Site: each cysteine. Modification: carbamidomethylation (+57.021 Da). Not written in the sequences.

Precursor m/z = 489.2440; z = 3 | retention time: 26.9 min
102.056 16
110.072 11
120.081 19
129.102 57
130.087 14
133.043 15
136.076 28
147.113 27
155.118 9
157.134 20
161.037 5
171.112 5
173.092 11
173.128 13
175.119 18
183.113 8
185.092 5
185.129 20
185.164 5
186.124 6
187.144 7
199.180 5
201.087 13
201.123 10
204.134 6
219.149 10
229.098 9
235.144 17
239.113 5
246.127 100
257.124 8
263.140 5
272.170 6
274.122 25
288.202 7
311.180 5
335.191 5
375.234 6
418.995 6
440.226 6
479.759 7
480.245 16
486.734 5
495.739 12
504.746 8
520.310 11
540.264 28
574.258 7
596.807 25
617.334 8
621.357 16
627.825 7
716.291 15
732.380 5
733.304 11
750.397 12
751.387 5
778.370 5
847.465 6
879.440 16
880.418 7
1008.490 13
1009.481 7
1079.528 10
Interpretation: CIIAEEETGKTSK
Confidence: near certain, 99%
Modifications: only the fixed ones; Precursor mass error: -1.9 ppm; Explained intensity: 60%; Cleavages seen: 9 of 12; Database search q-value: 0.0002; Precursor neutral mass: 1464.710 Da; Residues whose order the peaks leave open: C1-I2, G9-K10, T11-S12
Fragment assignments:
102.056 16 E immonium
110.072 11 none
120.081 19 none
129.102 57 y1-H2O
130.087 14 y1-NH3
133.043 15 a1
136.076 28 none
147.113 27 y1
155.118 9 none
157.134 20 int IA-CO
161.037 5 none
171.112 5 none
173.092 11 int AE-CO
173.128 13 none
175.119 18 none
183.113 8 none
185.092 5 none
185.129 20 int IA
185.164 5 none
186.124 6 int GK
187.144 7 none
199.180 5 none
201.087 13 int AE
201.123 10 none
204.134 6 none
219.149 10 none
229.098 9 none
235.144 17 none
239.113 5 none
246.127 100 a2
257.124 8 none
263.140 5 none
272.170 6 none
274.122 25 b2
288.202 7 none
311.180 5 y6++
335.191 5 y3
375.234 6 none
418.995 6 none
440.226 6 y8++
479.759 7 none
480.245 16 none
486.734 5 none
495.739 12 y9-H2O++
504.746 8 y9++
520.310 11 y5
540.264 28 y10++
574.258 7 none
596.807 25 y11++
617.334 8 none
621.357 16 y6
627.825 7 none
716.291 15 none
732.380 5 y7-H2O
733.304 11 none
750.397 12 y7
751.387 5 none
778.370 5 none
847.465 6 none
879.440 16 y8
880.418 7 none
1008.490 13 y9
1009.481 7 none
1079.528 10 y10

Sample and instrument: The peptides come from proteins digested with trypsin.